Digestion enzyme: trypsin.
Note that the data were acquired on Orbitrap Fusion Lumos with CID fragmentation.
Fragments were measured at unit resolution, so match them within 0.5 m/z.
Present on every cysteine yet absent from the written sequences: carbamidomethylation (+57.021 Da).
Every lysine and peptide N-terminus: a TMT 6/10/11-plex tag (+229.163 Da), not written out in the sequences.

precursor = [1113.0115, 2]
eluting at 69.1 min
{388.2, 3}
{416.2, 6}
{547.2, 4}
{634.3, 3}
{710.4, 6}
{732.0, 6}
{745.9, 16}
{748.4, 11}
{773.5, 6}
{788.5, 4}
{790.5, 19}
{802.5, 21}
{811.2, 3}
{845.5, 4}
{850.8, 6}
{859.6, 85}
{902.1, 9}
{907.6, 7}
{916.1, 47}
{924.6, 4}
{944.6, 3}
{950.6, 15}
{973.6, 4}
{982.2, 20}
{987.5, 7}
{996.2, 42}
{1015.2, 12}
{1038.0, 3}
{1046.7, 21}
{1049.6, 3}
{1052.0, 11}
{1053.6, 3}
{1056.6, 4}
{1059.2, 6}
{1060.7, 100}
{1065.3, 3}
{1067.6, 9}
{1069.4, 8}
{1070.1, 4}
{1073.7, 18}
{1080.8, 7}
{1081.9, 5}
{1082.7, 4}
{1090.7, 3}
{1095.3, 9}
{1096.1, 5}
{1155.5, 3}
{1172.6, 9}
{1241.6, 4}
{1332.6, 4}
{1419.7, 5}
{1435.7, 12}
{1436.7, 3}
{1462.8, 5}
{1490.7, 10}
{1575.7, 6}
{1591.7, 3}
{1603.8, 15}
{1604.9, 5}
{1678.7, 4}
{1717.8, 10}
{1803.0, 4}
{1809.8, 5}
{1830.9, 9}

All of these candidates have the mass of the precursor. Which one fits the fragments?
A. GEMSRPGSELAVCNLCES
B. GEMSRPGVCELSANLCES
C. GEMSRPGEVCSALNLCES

Answer C: GEMSRPGEVCSALNLCES.

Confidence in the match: 99%
Peak annotations: a2 at 388.2, b2 at 416.2, b3 at 547.2, b4 at 634.3, b12(2+) at 745.9, b5-NH3 at 773.5, y7-H2O at 788.5, b5 at 790.5, b13(2+) at 802.5, b14(2+) or a6 at 859.6, b15(2+) at 916.1, b7 at 944.6, b16(2+) at 996.2, b8-NH3 at 1056.6, b17(2+) at 1060.7, b9 at 1172.6, b10 at 1332.6, b11 at 1419.7, y13 at 1435.7, y13 isotope at 1436.7, a12 at 1462.8, b12 at 1490.7, a13 at 1575.7, y14 at 1591.7, b13 at 1603.8, b13 isotope at 1604.9, y15 at 1678.7, b14 at 1717.8, a15 at 1803.0, y16 at 1809.8, b15 at 1830.9